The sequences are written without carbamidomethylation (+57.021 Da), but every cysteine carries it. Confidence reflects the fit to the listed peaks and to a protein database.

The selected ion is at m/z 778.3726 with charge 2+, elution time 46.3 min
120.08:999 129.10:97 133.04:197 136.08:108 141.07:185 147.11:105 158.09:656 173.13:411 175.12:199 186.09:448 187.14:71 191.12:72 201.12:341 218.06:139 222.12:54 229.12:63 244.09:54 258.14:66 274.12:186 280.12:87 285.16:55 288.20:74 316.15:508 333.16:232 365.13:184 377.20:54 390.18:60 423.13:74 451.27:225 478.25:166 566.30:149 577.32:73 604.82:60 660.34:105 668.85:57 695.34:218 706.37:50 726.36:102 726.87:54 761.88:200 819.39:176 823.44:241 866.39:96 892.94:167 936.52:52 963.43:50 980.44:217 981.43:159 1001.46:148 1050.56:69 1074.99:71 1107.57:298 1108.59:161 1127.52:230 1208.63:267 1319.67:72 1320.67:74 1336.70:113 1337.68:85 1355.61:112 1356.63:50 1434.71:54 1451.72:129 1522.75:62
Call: unknown
Precursor neutral mass: 1554.731 Da

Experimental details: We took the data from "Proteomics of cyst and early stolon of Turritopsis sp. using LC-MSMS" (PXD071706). Sample conditions: organism: Turritopsis sp; material: cyst; treatment: mechanical injury. Peptides were generated by digestion with trypsin. Acquisition details: instrument LTQ Orbitrap, fragmentation HCD.